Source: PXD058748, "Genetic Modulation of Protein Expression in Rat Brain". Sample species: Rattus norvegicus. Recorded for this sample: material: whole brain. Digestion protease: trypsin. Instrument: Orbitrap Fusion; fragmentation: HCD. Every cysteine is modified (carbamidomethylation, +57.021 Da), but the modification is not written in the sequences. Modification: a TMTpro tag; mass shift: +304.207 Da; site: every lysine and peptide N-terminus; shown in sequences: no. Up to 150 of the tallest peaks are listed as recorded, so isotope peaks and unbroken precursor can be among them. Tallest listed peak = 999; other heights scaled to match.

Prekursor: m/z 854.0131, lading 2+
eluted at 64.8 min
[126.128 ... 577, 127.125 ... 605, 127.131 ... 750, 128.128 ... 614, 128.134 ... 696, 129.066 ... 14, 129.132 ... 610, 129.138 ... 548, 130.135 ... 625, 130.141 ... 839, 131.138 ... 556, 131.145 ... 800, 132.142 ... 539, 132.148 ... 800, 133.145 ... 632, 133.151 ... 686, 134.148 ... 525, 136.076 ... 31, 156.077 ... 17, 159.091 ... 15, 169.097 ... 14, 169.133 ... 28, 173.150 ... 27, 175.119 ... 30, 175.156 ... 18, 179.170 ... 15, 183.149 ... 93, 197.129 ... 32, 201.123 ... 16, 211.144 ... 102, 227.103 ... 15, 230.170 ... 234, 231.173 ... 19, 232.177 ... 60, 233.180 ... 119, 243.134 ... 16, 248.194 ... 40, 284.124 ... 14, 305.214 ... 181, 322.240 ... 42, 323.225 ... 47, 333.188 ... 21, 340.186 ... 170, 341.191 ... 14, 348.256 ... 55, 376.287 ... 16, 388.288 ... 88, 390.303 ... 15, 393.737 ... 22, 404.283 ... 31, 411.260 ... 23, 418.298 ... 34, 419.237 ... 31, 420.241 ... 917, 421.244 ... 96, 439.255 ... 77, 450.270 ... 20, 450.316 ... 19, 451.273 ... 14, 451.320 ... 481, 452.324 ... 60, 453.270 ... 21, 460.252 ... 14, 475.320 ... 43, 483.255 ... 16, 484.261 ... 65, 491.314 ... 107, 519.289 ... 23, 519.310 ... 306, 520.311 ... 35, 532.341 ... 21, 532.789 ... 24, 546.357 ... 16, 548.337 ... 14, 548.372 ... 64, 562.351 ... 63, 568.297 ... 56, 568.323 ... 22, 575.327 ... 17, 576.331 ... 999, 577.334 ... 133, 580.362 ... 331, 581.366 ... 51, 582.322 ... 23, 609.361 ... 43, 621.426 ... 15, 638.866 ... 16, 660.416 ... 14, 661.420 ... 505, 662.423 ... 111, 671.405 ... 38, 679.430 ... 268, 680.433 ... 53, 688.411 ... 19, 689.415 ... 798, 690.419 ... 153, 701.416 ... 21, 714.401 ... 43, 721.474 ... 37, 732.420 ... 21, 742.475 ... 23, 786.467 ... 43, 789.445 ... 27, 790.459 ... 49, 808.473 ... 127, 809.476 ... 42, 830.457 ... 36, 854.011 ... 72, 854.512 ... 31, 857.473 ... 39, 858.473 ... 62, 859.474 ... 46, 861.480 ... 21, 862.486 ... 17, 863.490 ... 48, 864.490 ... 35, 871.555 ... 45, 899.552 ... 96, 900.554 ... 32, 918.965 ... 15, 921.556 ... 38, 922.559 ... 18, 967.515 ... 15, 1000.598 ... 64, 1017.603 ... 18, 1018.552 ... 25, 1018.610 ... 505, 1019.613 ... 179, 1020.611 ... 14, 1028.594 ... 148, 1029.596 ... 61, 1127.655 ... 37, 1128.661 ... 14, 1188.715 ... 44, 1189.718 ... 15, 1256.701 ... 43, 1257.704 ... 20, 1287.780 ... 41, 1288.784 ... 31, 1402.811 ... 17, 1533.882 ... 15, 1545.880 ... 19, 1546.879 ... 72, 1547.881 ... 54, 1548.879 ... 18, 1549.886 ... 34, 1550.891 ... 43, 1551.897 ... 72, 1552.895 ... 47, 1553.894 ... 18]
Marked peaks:
451.320	y1
580.362	y2
679.430	y3
808.473	y4
921.556	y5
1018.610	y6
1188.715	y8
1287.780	y9
420.241	b1
519.310	b2
576.331	b3
689.415	b4
786.467	b5
899.552	b6
1028.594	b7
1127.655	b8
1256.701	b9
562.351	y2-H2O
661.420	y3-H2O
790.459	y4-H2O
1000.598	y6-H2O
671.405	b4-H2O
491.314	a2
548.337	a3
871.555	a6
854.011	p²⁺
183.149	internal LP-CO
211.144	internal LP
243.134	internal LE
340.186	internal PLE
439.255	internal PLEV
453.270	internal LPLE
568.297	internal PLEVE
305.214	tag ion
126.128	tag reporter
127.125	tag reporter
127.131	tag reporter
128.128	tag reporter
128.134	tag reporter
129.132	tag reporter
129.138	tag reporter
130.135	tag reporter
130.141	tag reporter
131.138	tag reporter
131.145	tag reporter
132.142	tag reporter
132.148	tag reporter
133.145	tag reporter
133.151	tag reporter
134.148	tag reporter
341.191	internal PLE+i
421.244	b1+i
452.324	y1+i
520.311	b2+i
577.334	b3+i
581.366	y2+i
662.423	y3-H2O+i
680.433	y3+i
690.419	b4+i
809.476	y4+i
854.512	p²⁺+i
900.554	b6+i
922.559	y5+i
1019.613	y6+i
1020.611	y6+2i
1029.596	b7+i
1128.661	b8+i
1189.718	y8+i
1257.704	b9+i
1288.784	y9+i
Best match: DVGLPLEVEK
Conf.: 99%
Modifications: only the fixed ones
Chemical formula: C65[13C]14H133N13[15N]4O23
Mass error: +0.3 ppm
Intensity explained: 87%
Cleavages seen: 9 of 9
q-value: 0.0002
From protein: Krev interaction trapped protein 1 (Krit1, A6K277)
Residues whose order the peaks leave open: none